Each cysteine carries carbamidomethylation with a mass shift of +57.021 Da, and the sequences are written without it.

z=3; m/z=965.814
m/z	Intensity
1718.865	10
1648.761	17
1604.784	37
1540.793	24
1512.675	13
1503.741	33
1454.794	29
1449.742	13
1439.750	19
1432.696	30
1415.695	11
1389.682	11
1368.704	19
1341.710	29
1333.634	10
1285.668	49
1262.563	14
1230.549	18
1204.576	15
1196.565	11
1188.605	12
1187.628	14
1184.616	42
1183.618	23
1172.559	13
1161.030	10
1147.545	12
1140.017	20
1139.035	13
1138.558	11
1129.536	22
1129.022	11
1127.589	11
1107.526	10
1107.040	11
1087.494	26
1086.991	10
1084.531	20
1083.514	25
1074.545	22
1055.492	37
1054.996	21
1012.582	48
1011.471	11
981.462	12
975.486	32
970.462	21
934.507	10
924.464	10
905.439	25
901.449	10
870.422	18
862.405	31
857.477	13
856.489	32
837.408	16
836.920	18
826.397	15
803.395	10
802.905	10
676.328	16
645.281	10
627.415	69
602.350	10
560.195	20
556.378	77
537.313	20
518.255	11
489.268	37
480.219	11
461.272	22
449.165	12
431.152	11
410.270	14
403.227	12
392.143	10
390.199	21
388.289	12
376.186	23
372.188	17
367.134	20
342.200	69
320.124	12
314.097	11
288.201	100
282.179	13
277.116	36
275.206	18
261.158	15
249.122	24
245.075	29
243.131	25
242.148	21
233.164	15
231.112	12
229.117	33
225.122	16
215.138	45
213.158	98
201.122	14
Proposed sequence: IVEFLQGFDEITAM[Oxidation]TGDGVNDAPALKK
ID confidence: good, 90%
Other candidates: none
Mods: oxidation on M14
Chemical formula: C128H203N31O43S
Monoisotopic mass: 2894.4372 Da
Cleavages seen: 19 of 26
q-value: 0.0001
Precursor neutral mass: 2894.420 Da
Order not fixed by the main ion series: I1-V2, D9-I11, G18-V19, N20-D21, P23-A24
Fragment assignments:
* 213.158 = b2
* 275.206 = y2
* 282.179 = int PAL
* 320.124 = int GFD
* 342.200 = b3
* 372.188 = int EFL-H2O
* 376.186 = int VEF
* 388.289 = y3
* 390.199 = int EFL
* 392.143 = int FDE
* 449.165 = int GFDE
* 461.272 = a4
* 489.268 = b4
* 518.255 = int EFLQ
* 556.378 = y5
* 602.350 = b5
* 627.415 = y6
* 802.905 = y16 2+
* 856.489 = y8
* 934.507 = b8
* 981.462 = y19 2+
* 1012.582 = y10
* 1054.996 = y20 2+
* 1055.492 = y20 2+ M+1
* 1083.514 = y21 2+
* 1127.589 = y11
* 1139.035 = y22-NH3 2+
* 1147.545 = y22 2+
* 1184.616 = y12
* 1285.668 = y13
* 1333.634 = y25-NH3 2+
* 1368.704 = y14-CH4SO
* 1415.695 = y14-NH3
* 1432.696 = y14
* 1503.741 = y15
* 1540.793 = y16-CH4SO
* 1604.784 = y16
Likely also present: IAVGSDSDLVIWDTDAVR, charge 2, m/z 966.49; its peaks: y7 862.405, y8 975.486, y9 1074.545, y10 1187.628, y15 1648.761

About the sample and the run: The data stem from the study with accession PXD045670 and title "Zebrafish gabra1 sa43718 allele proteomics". Material from Danio rerio was analysed. Sample details: material: whole brain homogenate. Protease: trypsin. The experiment used Q Exactive as its mass spectrometer.